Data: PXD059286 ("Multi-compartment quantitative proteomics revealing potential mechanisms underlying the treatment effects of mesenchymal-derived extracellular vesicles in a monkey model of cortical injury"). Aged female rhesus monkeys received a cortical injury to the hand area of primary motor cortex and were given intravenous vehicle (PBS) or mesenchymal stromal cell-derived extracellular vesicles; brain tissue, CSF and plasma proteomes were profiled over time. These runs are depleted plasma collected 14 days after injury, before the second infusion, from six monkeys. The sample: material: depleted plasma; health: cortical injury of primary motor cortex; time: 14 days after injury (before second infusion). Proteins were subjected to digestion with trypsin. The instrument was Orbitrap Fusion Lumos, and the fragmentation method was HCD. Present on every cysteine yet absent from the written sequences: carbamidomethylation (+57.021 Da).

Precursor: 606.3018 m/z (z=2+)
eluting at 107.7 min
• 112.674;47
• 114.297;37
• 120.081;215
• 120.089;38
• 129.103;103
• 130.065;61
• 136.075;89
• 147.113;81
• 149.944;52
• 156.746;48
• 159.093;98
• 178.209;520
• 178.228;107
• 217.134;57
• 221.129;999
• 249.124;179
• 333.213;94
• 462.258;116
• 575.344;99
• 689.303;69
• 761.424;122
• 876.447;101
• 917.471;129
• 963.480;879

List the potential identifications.
TFSDWLESVK
Match probability: 0.99

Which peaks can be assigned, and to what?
[(221.129, "a2"), (963.480, "y8"), (120.081, "imm F"), (249.124, "b2"), (761.424, "y6"), (462.258, "y4"), (129.103, "y1-H2O"), (876.447, "y7"), (575.344, "y5"), (159.093, "imm W"), (333.213, "y3"), (147.113, "y1")]

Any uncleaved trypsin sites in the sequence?
No, none.

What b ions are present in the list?
b2.

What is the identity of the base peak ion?
m/z 221.129, ion a2, the first 2 residues (TF), charge 1+, minus CO.

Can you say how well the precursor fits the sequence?
The theoretical value, m/z 606.3008, yields a relative error of +1.7 ppm.